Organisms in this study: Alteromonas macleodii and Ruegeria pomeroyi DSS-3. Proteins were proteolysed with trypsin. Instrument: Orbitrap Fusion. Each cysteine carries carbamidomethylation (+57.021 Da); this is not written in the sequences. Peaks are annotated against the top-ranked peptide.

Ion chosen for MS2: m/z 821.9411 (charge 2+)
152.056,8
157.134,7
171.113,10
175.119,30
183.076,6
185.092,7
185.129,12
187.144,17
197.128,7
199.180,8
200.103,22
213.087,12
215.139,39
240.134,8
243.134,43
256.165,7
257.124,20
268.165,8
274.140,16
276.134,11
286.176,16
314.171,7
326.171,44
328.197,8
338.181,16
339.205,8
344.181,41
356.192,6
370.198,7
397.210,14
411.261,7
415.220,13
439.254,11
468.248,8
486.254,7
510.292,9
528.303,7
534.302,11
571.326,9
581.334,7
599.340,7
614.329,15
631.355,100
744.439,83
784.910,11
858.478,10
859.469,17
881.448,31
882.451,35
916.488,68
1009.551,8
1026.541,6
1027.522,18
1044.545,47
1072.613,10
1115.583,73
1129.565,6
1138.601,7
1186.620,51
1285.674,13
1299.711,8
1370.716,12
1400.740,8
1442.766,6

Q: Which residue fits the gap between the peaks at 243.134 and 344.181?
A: The separation is 101.047, consistent with threonine (T) at residue mass 101.048.

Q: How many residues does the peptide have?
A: Number of residues: 15.

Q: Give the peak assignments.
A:
ion	m/z
y1 +R	175.119
y2 +Y	338.181
y4 +PV	534.302
y5 +P	631.355
y6 +L	744.439
y7 +D	859.469
y8 +G	916.488
y9 +Q	1044.545
y10 +A	1115.583
y11 +A	1186.620
y12 +L	1299.711
y13 +T	1400.740
b2 +LE	243.134
b3 +T	344.181
b5 +LA	528.303
b6 +A	599.340
y5-NH3	614.329
y9-H2O	1026.541
y9-NH3	1027.522
b3-H2O	326.171
b4-H2O	439.254
b5-H2O	510.292
b6-H2O	581.334
a2	215.139
internal LA-CO	157.134
internal LA	185.129
internal PV	197.128
internal LAA	256.165
internal TLA-H2O	268.165
internal TLA	286.176
internal ETLA	415.220

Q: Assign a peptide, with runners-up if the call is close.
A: LETLAAQGDLPPVYR, secure, 99%
Probably co-isolated: AQGVFQKPFVEFSR (2+, m/z 820.44): b2 200.103, b3 257.124, b4 356.192, y7 881.448, y8 1009.551